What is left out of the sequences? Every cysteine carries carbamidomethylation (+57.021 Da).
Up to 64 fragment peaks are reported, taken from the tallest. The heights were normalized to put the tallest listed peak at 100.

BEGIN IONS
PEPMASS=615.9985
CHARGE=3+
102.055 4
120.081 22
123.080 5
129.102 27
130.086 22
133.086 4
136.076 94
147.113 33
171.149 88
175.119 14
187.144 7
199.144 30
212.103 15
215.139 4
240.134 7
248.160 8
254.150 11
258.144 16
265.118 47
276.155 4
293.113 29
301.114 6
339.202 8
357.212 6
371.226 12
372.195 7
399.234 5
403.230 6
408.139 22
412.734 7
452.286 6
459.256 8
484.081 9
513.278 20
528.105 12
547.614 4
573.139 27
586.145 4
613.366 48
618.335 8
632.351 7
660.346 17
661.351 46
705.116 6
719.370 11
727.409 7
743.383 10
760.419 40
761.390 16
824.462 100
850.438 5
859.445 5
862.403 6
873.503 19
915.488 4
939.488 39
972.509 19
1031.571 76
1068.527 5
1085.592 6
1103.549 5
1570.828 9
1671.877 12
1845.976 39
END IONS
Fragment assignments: 147.113: y(1) +K; 276.155: y(2) +E; 915.488: y(8); 972.509: y(9) +G; 1085.592: y(10) +L; 399.234: b(3) +RIE; 513.278: b(4) +N; 660.346: b(5) +F; 761.390: b(6) +T; 1103.549: b(10); 1570.828: b(14); 850.438: b(15)++ +E; 129.102: y(1)-H2O; 130.086: y(1)-NH3; 258.144: y(2)-H2O; 1671.877: y(15)-H2O; 743.383: b(6)-H2O; 372.195: b(6)-H2O++; 632.351: a(5); 1845.976: parent; 102.055: imm. E; 120.081: imm. F
Peptide: RIENFTLGGDRPITEK
Confidence in the match: 99%
Modifications: none
Error: -0.4 ppm
Intensity explained: 25%
Cleavages seen: 9 of 15
Protein match: Probable branched-chain-amino-acid aminotransferase (ilvE, P54691)
Taxon: Synechocystis sp.
Measured neutral mass: 1844.974 Da

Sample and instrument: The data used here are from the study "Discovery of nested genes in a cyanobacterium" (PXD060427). Sample: Synechocystis sp. PCC 6803. Sample details: strain: PCC 6803; material: cells; genotype: wild type with plasmid pVZ322S expressing Slr1079-3xFLAG; treatment: bait: Slr1079-3xFLAG; time: 24 h after rhamnose induction; medium: CD medium (high-density cultivation); extract: anti-FLAG co-immunoprecipitation eluate. Digestion of the proteins employed trypsin. MS/MS acquired on Q Exactive HF. The software merged each recognised isotope cluster into one peak at charge 1.